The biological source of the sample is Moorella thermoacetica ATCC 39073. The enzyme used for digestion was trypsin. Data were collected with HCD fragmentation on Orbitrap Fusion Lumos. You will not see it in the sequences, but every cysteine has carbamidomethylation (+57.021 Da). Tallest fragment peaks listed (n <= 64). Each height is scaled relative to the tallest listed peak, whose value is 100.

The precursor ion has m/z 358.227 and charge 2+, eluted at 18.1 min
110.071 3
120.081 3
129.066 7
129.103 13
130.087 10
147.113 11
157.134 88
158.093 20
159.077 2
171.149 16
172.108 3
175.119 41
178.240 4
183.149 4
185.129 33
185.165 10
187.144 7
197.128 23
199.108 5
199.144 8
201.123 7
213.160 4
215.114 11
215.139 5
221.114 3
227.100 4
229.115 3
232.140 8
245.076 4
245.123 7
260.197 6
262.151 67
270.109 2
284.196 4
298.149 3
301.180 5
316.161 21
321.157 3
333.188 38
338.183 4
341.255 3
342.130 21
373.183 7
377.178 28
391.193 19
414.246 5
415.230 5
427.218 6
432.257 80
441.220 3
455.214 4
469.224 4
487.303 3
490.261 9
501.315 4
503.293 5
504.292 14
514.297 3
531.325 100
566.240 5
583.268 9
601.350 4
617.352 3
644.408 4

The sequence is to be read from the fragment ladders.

The precursor is at m/z 358.227, its charge is 2+, and its neutral mass is 714.439 Da.

The y ladder begins at 19.018 (water plus a proton) and is read from the C-terminus:
y1 175.119: +156.101 = R
y2 232.140: +57.021 = G
y3 333.188: +101.048 = T
y4 432.257: +99.069 = V
y5 531.325: +99.068 = V
y6 644.408: +113.083 = L/I
Last y ion to whole peptide (MH+): 71.04 = A

Series: b; read from: N-terminus; start: a proton (1.007):
b2 185.129: +184.122 = possibly A + L/I (order not shown)
b3 284.196: +99.067 = V

Answer: the peptide is ALVVTGR, with calculated mass 714.439 Da. The masses do not tell L from I, so that choice is not read from the ladders.

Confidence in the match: near certain
Ion assignments: 157.134 [a2] | 158.093 [y1-NH3] | 159.077 [int(TG)] | 171.149 [int(VV-CO)] | 175.119 [y1] | 185.129 [b2] | 185.165 [int(LV-CO)] | 199.144 [int(VV)] | 201.123 [int(VT)] | 213.160 [int(LV)] | 215.114 [y2-NH3] | 232.140 [y2] | 284.196 [b3] | 316.161 [y3-NH3] | 333.188 [y3] | 414.246 [y4-H2O] | 415.230 [y4-NH3] | 432.257 [y4] | 514.297 [y5-NH3] | 531.325 [y5] | 644.408 [y6]